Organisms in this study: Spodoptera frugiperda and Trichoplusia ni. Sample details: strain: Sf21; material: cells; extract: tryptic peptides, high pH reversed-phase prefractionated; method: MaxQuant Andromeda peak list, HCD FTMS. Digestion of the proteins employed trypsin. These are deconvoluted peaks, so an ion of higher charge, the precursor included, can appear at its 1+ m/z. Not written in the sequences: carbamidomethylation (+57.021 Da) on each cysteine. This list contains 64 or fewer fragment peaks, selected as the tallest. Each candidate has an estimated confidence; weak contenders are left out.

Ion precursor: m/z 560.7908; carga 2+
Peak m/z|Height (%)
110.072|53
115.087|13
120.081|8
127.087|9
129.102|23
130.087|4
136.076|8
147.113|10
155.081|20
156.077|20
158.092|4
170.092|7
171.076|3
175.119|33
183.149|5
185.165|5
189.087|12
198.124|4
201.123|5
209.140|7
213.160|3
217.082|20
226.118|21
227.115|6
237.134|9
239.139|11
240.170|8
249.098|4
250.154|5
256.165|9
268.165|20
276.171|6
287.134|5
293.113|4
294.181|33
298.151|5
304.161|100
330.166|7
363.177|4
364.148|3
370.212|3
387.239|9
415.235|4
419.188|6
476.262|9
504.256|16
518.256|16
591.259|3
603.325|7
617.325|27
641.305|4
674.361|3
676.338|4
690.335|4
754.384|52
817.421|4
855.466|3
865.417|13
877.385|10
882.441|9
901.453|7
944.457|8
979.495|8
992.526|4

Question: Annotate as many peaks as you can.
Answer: y1 +R 175.119, y2 +E 304.161, y3 +D 419.188, y4 +V 518.256, y5 +V 617.325, y6 +H 754.384, y7 +Q 882.441, y8 +P 979.495, b2 +[Formyl]-LP 239.139, b4 +QH 504.256, b5 +V 603.325, b7 +VD 817.421, y1-NH3 158.092, y2-NH3 287.134, y7-NH3 865.417, a4 476.262, PQ-CO internal 198.124, HV-CO internal 209.140, PQ internal 226.118, HV internal 237.134, PQH internal 363.177, PQHVVD internal 676.338, imm H 110.072

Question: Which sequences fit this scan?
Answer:
1) [Formyl]-LPQHVVDER [fairly high]

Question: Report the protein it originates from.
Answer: Cytochrome b-c1 complex subunit 7 (LOC118278790, A0A2H1VNP2, Spodoptera frugiperda), residues 47 to 55.

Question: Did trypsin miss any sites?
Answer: None.